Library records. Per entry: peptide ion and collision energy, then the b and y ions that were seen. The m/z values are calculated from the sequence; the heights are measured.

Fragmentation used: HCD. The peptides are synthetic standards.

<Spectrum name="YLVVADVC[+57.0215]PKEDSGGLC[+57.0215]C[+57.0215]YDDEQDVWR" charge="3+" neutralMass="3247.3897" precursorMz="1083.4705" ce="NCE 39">
<masses>175.119 277.155 361.198 376.223 460.267 703.352 832.395 947.422 1062.449 1225.512</masses>
<heights>3938 9999 1983 1903 3767 1600 2617 2651 1295 1455</heights>
<assignment>"y1" "b2" "y2" "b3" "y3" "y5" "y6" "y7" "y8" "y9"</assignment>
</Spectrum>

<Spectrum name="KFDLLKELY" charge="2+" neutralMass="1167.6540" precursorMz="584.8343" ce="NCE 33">
<masses>182.081 276.171 295.165 373.234 391.198 424.208 437.755 494.297 504.282 552.303 617.366 665.387 745.461 778.471 874.503 893.498 987.587 1040.566</masses>
<heights>9999 2913 8323 141 3706 619 5415 7509 3012 7090 8556 2930 3652 1970 5391 4383 1980 3640</heights>
<assignment>"y1" "b2" "y2" "b6²⁺" "b3" "y3" "b7²⁺" "b8²⁺" "b4" "y4" "b5" "y5" "b6" "y6" "b7" "y7" "b8" "y8"</assignment>
</Spectrum>

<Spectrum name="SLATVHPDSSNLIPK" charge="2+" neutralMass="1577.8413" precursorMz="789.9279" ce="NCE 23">
<masses>147.113 201.123 244.166 272.160 357.250 373.208 472.277 554.293 555.265 603.828 609.336 611.807 654.351 668.349 689.870 746.412 758.441 821.415 970.520 1107.579 1109.522 1206.648 1222.606 1307.695 1335.690</masses>
<heights>452 878 9999 300 443 532 418 1764 308 620 2949 837 1006 388 1084 212 280 280 3745 2444 365 260 1380 451 7441</heights>
<assignment>"y1" "b2" "y2" "b3" "y3" "b4" "b5" "y10²⁺" "b11²⁺" "y11²⁺" "b6" "b12²⁺" "y12²⁺" "b13²⁺" "y13²⁺" "y14²⁺" "y7" "b8" "y9" "y10" "b11" "y11" "b12" "y12" "b13"</assignment>
</Spectrum>

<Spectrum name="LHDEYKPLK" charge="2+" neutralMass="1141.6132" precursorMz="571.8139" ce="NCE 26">
<masses>147.113 251.150 260.197 357.250 366.177 442.219 485.345 495.220 498.761 515.272 648.408 658.283 777.451 786.378 883.431 892.477 996.515 1029.536</masses>
<heights>836 6869 200 2077 962 184 321 666 970 9999 868 1004 1125 936 159 9140 1082 161</heights>
<assignment>"y1" "b2" "y2" "y3" "b3" "b7²⁺" "y4" "b4" "b8²⁺" "y8²⁺" "y5" "b5" "y6" "b6" "b7" "y7" "b8" "y8"</assignment>
</Spectrum>

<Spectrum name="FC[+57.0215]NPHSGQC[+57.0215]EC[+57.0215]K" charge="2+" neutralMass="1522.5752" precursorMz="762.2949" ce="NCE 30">
<masses>147.113 307.143 308.106 422.149 503.197 551.724 608.745 656.261 688.761 781.297 868.329 1005.388 1102.440 1216.483 1217.446</masses>
<heights>725 3723 4047 1415 3213 4416 994 619 637 2384 5209 3496 9999 1042 1791</heights>
<assignment>"y1" "y2" "b2" "b3" "y8²⁺" "y9²⁺" "y10²⁺" "b5" "y11²⁺" "y6" "y7" "y8" "y9" "y10" "b10"</assignment>
</Spectrum>

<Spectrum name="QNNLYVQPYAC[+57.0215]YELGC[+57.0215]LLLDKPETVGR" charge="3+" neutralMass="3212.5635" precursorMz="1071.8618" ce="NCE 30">
<masses>175.119 232.140 243.109 357.152 432.257 470.236 658.352 729.393 786.447 901.474 1014.558 1127.642 1177.580 1241.609 1291.143</masses>
<heights>2622 561 2400 2353 555 3559 5351 669 4655 3064 809 946 9999 2036 814</heights>
<assignment>"y1" "y2" "b2" "b3" "y4" "b4" "y6" "y13²⁺" "y7" "y8" "y9" "y10" "y20²⁺" "y21²⁺" "y22²⁺"</assignment>
</Spectrum>

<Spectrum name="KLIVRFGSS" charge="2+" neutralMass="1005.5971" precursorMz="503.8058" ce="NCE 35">
<masses>106.050 193.082 242.186 355.270 397.172 454.339 553.273 610.440 652.341 765.425 878.509</masses>
<heights>1008 162 714 359 122 107 873 130 3174 9999 7699</heights>
<assignment>"y1" "y2" "b2" "b3" "y4" "b4" "y5" "b5" "y6" "y7" "y8"</assignment>
</Spectrum>

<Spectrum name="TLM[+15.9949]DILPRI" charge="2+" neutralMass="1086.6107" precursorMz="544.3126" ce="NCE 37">
<masses>132.102 215.139 288.203 362.174 385.256 437.247 477.201 498.340 590.285 611.424 726.451 873.486</masses>
<heights>243 2981 502 409 9877 137 1099 9999 180 9618 9267 4570</heights>
<assignment>"y1" "b2" "y2" "b3" "y3" "y7²⁺" "b4" "y4" "b5" "y5" "y6" "y7"</assignment>
</Spectrum>

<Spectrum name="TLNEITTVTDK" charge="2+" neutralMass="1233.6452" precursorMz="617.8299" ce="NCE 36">
<masses>147.113 215.139 262.140 329.182 363.187 458.225 462.256 563.304 571.309 664.351 777.435 906.478 1020.521 1133.605</masses>
<heights>2018 7309 3166 2126 9149 2651 3894 4392 65 9999 5273 2225 5327 81</heights>
<assignment>"y1" "b2" "y2" "b3" "y3" "b4" "y4" "y5" "b5" "y6" "y7" "y8" "y9" "y10"</assignment>
</Spectrum>

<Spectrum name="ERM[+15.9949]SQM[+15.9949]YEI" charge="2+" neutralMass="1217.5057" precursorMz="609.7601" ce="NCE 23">
<masses>132.102 261.145 398.160 424.208 479.691 544.213 571.243 648.277 795.312 958.376 1087.418</masses>
<heights>1267 1290 2171 1042 3769 9999 393 2214 4414 5126 3071</heights>
<assignment>"y1" "y2" "b6²⁺" "y3" "b7²⁺" "b8²⁺" "y4" "b5" "b6" "b7" "b8"</assignment>
</Spectrum>

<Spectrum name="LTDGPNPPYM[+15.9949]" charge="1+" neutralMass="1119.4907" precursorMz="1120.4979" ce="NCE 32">
<masses>166.053 215.139 329.117 387.187 426.169 484.240 523.222 598.283 637.265 695.336 734.318 791.339 792.389 955.452</masses>
<heights>131 37 280 84 951 49 9999 280 61 151 94 78 49 88</heights>
<assignment>"y1" "b2" "y2" "b4" "y3" "b5" "y4" "b6" "y5" "b7" "y6" "y7" "b8" "b9"</assignment>
</Spectrum>

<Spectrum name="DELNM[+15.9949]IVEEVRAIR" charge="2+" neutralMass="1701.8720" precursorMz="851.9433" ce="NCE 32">
<masses>175.119 245.077 288.203 358.161 359.240 472.204 486.285 515.341 542.827 614.410 616.345 619.239 673.366 729.909 743.452 794.430 872.495 971.563 1084.647 1188.545 1528.768</masses>
<heights>9999 5829 826 2261 2156 2353 1014 718 2397 2673 646 2032 1147 2641 2380 8144 1571 2612 1438 671 1135</heights>
<assignment>"y1" "b2" "y2" "b3" "y3" "b4" "y8²⁺" "y4" "y9²⁺" "y5" "y10²⁺" "b5" "y11²⁺" "y12²⁺" "y6" "y13²⁺" "y7" "y8" "y9" "b10" "b13"</assignment>
</Spectrum>

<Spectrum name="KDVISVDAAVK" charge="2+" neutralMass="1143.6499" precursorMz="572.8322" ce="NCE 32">
<masses>147.113 244.129 246.181 317.218 343.198 379.208 388.255 414.727 450.245 456.282 503.282 602.351 642.382 689.383 757.409 802.467 828.446 899.483 901.535 998.552 1016.562</masses>
<heights>4843 4044 2960 1560 3950 184 4237 532 196 2055 1821 1904 631 9999 2097 7081 1561 3396 5551 1424 7769</heights>
<assignment>"y1" "b2" "y2" "y3" "b3" "b7²⁺" "y4" "b8²⁺" "b9²⁺" "b4" "y5" "y6" "b6" "y7" "b7" "y8" "b8" "b9" "y9" "b10" "y10"</assignment>
</Spectrum>

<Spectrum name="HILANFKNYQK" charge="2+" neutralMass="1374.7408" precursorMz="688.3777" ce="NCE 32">
<masses>147.113 251.150 275.171 364.234 435.271 438.235 469.764 506.764 549.314 551.296 552.278 563.306 615.325 619.848 680.373 696.383 824.478 827.441 938.521 941.484 1012.521 1101.584 1125.605 1229.643 1238.689</masses>
<heights>743 9999 632 1448 702 832 272 153 637 301 1784 390 231 748 1562 1000 410 773 252 1091 2189 347 6474 142 1056</heights>
<assignment>"y1" "b2" "y2" "b3" "b4" "y3" "b8²⁺" "y8²⁺" "b5" "b9²⁺" "y4" "y9²⁺" "b10²⁺" "y10²⁺" "y5" "b6" "b7" "y6" "b8" "y7" "y8" "b9" "y9" "b10" "y10"</assignment>
</Spectrum>